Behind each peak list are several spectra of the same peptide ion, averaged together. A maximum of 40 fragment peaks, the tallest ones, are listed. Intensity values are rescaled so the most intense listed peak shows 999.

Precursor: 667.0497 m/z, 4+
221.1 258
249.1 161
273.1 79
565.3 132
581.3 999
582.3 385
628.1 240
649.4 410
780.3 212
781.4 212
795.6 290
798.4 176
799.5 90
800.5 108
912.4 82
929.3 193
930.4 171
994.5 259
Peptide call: QPQDIDTMFTFSMEGNNQPTAHR
Certainty: fairly confident, 90%
Not ruled out: n/a
PTMs: none
Theoretical neutral mass: 2664.1697 Da
Bonds covered: 6 of 22
Protein's organism: Escherichia coli
Fragment matches: 581.3 -> y5, 795.6 -> y14(2+), 994.5 -> y9, 628.1 -> y11(2+), 781.4 -> b7-17, 780.3 -> b7-18, 929.3 -> b8, 798.4 -> b7, 565.3 -> b5-17, 799.5 -> b7 M+1, 912.4 -> b8-17

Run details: In terms of species, the sample is from Escherichia coli. Fragmentation by HCD. Fragments were measured at unit resolution, so match them within 0.5 m/z.